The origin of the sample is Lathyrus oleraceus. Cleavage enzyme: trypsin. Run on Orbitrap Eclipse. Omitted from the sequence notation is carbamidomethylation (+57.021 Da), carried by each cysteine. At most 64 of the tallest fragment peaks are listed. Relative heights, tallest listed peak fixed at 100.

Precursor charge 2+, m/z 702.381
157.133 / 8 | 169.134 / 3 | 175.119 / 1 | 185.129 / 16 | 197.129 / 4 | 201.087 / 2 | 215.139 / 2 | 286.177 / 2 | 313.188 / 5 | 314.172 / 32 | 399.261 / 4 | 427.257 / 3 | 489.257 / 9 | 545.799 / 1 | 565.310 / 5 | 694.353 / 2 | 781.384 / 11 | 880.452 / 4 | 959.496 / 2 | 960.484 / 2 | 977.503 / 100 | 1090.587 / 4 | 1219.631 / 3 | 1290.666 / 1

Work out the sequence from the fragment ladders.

The precursor is at m/z 702.381, its charge is 2+, and its neutral mass is 1402.747 Da.

y ladder (C-terminus first), start = water + proton (19.018):
y1 175.119: +156.101 = R
y(n) 565.310: +390.191 = unidentified residues
y(n) 694.353: +129.043 = E
y(n) 781.384: +87.031 = S
y(n) 880.452: +99.068 = V
y(n) 977.503: +97.051 = P
y(n) 1090.587: +113.084 = L/I
y(n) 1219.631: +129.044 = a mass that would fit E
y(n) 1290.666: +71.035 = A
From the last y ion to the intact peptide (MH+): 113.09 = L/I

b-ion series, N-terminus onward, starting at 1.007 (a proton):
b2 185.129: +184.122 = possibly A + L/I
b3 314.172: +129.043 = a mass that would fit E
b4 427.257: +113.085 = L/I

Partial sequence: LA[129.043]LPVSE[390.191]R. L is written for L/I.

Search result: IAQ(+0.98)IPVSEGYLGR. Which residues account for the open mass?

129.043: Q(+0.98), 129.043 by calculation
390.191: GYLG, 390.190 by calculation
The whole peptide comes to 1402.746 Da, against 1402.747 measured.

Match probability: 99%
Peak identities:
a2 157.13
int PV-CO 169.13
y1 175.12
b2 185.13
int PV 197.13
int AQ(+0.98) 201.09
a3 286.18
b3 314.17
a4 399.26
b4 427.26
y9^2 489.26
y10^2 545.80
y5 565.31
y6 694.35
y7 781.38
y8 880.45
y9-H2O 959.50
y9-NH3 960.48
y9 977.50
y10 1090.59
y11 1219.63
y12 1290.67